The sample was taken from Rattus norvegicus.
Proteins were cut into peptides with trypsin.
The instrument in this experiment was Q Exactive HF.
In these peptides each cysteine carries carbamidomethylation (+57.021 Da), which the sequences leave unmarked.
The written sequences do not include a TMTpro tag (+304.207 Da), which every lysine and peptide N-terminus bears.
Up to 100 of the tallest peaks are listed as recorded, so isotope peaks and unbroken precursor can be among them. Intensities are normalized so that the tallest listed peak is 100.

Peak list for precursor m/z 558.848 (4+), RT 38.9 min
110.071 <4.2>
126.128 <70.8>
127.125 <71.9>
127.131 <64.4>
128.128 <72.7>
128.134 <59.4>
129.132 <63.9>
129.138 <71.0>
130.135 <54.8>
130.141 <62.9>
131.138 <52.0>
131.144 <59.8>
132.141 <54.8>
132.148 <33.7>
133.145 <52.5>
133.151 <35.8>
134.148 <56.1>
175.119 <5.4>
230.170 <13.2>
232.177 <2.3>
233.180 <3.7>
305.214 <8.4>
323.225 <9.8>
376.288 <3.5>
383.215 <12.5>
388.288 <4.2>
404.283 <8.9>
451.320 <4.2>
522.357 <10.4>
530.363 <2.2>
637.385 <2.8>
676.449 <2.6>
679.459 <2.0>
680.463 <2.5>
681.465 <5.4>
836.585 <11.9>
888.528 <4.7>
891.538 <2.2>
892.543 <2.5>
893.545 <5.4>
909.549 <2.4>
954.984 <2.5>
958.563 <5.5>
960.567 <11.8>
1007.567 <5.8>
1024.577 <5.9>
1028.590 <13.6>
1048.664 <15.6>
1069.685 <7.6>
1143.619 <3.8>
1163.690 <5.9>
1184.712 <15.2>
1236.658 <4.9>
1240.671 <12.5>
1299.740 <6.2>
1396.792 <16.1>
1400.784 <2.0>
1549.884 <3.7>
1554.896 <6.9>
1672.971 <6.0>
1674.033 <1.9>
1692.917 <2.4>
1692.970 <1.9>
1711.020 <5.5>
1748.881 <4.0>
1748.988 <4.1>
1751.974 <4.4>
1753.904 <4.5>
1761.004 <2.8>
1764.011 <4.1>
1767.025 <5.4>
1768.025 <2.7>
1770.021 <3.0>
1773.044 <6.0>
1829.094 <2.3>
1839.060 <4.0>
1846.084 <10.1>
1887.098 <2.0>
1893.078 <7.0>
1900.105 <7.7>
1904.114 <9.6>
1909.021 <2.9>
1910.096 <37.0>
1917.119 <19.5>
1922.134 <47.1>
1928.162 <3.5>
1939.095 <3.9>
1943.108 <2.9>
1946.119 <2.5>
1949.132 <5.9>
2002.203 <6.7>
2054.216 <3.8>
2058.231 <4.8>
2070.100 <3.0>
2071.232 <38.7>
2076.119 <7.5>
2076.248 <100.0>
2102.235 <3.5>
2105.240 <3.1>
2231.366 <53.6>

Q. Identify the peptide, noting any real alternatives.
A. VKPN(deam)DKDAK
Certainty: 99%

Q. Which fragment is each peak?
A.
| m/z | ion |
|---|---|
| 126.128 | reporter ion |
| 127.125 | reporter ion |
| 127.131 | reporter ion |
| 128.128 | reporter ion |
| 128.134 | reporter ion |
| 129.132 | reporter ion |
| 129.138 | reporter ion |
| 130.135 | reporter ion |
| 130.141 | reporter ion |
| 131.138 | reporter ion |
| 131.144 | reporter ion |
| 132.141 | reporter ion |
| 132.148 | reporter ion |
| 133.145 | reporter ion |
| 133.151 | reporter ion |
| 134.148 | reporter ion |
| 305.214 | intact tag |
| 376.288 | a1 |
| 404.283 | b1 |
| 451.320 | y1 |
| 522.357 | y2 |
| 637.385 | y3 |
| 836.585 | b2 |
| 891.538 | b8++ |
| 1048.664 | b4 |
| 1069.685 | y4 |
| 1163.690 | b5 |
| 1184.712 | y5 |
| 1299.740 | y6 |
| 1396.792 | y7 |
| 1711.020 | b7 |
| 1829.094 | y8 |

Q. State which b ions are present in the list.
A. b1, b2, b4, b5, b7 and b8.

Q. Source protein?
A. Serine/threonine-protein phosphatase 5 (Ppp5c, P53042), residues 125 to 133; it is shared, with other genes numbering 1.

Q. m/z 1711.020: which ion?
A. For m/z 1711.020, the assignment is b7: the first 7 residues (VKPNDKD), charge 1+.

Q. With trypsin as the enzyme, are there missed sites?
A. 1, C-terminal to K6.